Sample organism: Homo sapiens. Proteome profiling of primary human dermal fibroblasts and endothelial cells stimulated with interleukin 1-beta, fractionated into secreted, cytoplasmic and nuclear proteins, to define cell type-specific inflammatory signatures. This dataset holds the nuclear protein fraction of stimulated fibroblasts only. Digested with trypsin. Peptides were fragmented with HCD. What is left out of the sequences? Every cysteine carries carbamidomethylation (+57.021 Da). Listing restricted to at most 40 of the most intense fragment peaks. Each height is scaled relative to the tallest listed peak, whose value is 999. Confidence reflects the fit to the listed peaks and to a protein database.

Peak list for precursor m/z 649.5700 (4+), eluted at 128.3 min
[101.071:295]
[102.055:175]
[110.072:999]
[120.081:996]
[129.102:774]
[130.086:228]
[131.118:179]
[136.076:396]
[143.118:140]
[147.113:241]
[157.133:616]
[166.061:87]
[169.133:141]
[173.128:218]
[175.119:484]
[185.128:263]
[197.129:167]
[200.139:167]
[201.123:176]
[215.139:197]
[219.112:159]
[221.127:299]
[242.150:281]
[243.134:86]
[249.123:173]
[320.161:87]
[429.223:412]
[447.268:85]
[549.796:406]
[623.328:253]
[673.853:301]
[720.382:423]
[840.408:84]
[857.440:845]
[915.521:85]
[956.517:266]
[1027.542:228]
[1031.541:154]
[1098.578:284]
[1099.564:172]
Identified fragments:
175.119	y1
447.268	y4
720.382	y6
857.440	y7
429.223	y7^2
956.517	y8
1027.542	y9
1098.578	y10
549.796	y10^2
623.328	y11^2
673.853	y12^2
185.128	b2
840.408	y7-NH3
157.133	a2
173.128	int. LS-CO
197.129	int. LT-H2O
201.123	int. LS
215.139	int. LT
219.112	int. FA
221.127	int. TF-CO
242.150	int. AAV
249.123	int. TF
320.161	int. TFA
110.072	immonium H
120.081	immonium F
Proposed sequence: ALSGM(+15.99)CNIDTGLTFAAVHCLSGKR - 0.90
PTMs: oxidation on M5; Elemental formula: C108H179N33O35S3; Precursor error: +4.1 ppm; Intensity explained: 72%; Cleavages seen: 10 of 23; Protein: Ribonucleases P/MRP protein subunit POP1 (POP1, Q99575); Protein's organism: Homo sapiens; Observed mass: 2594.251 Da; Order taken from the database: A1-L2, S3-L12, C19-L20, S21-K23